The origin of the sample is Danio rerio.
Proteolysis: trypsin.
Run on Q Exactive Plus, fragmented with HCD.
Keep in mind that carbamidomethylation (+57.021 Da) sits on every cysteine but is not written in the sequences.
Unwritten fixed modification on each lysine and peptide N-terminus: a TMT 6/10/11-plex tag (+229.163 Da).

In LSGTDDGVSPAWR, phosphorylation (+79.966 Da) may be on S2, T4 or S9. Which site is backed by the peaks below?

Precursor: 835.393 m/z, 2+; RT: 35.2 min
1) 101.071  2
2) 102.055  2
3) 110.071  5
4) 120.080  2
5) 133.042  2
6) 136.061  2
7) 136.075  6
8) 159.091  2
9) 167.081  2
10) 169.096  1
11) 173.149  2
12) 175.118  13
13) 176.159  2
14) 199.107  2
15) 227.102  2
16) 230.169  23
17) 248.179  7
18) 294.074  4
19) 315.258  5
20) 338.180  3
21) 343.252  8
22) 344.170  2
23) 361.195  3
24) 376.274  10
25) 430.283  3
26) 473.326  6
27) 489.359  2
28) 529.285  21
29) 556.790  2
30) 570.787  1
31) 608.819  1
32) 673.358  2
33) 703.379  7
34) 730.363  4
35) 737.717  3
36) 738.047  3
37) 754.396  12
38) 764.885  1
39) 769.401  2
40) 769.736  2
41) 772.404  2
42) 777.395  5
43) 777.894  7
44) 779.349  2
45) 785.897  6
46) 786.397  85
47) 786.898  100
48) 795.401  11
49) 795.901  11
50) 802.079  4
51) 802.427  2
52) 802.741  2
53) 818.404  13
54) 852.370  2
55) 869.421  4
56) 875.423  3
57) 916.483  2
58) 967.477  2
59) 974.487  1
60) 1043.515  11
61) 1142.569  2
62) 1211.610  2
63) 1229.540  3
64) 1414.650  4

The residue carrying it is S9: LSGTDDGVS[+79.9663]PAWR. Ion evidence (b5 at 703.379, b6 at 818.404 and b7 at 875.423) fits S9, not T4. Checked against b2 at 430.283, b5 at 703.379 and b6 at 818.404: S9 fits, no fit for S2.

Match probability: 0.99
Ions assigned: imm. W 159.091, PA internal 169.096, y1 175.118, whole tag 230.169, a1 315.258, b1 343.252, y2-NH3 344.170, y2 361.195, b2 430.283, y4 529.285, b5 703.379, y7-H3PO4 754.396, precursor-H3PO4++ 786.397, precursor-H3PO4++ iso1 786.898, b6 818.404, y7 852.370, y8-H3PO4 869.421, b7 875.423, b8 974.487, b9-H3PO4 1043.515, b11-H3PO4 1211.610, y12-H3PO4 1229.540